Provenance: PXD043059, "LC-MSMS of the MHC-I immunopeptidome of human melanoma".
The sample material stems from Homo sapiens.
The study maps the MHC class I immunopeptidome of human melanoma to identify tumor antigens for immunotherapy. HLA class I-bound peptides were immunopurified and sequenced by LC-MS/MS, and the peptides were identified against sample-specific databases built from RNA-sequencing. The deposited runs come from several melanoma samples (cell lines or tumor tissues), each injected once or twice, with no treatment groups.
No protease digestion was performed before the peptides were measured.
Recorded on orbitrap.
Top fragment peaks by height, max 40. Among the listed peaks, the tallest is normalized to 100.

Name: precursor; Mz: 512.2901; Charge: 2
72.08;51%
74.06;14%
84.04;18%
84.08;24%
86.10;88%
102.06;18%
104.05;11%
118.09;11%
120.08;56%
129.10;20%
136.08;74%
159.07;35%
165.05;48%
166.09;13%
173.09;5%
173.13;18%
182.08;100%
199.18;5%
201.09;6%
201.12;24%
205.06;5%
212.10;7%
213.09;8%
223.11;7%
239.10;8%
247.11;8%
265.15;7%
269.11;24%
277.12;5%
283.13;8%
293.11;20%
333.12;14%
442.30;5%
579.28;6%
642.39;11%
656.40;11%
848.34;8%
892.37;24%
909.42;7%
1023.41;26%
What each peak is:
182.08 → y1
269.11 → y2
656.40 → b6
173.09 → AE-CO internal
201.09 → AE internal
72.08 → immonium V
74.06 → immonium T
84.04 → immonium E-H2O
84.08 → immonium K-NH3
86.10 → immonium L/I
102.06 → immonium E
136.08 → immonium Y
First choice: KTIAEIVSY (prob. 0.90)
Modified residues: none
Chemical formula: C47H78N10O15
Calculated monoisotopic mass: 1022.5648 Da
Precursor mass error: +0.8 ppm
Source protein: Nesprin-2 (SYNE2, Q8WXH0)
Protein positions: 3942-3950
Taxon: Homo sapiens
Order not fixed by the main ion series: K1-I6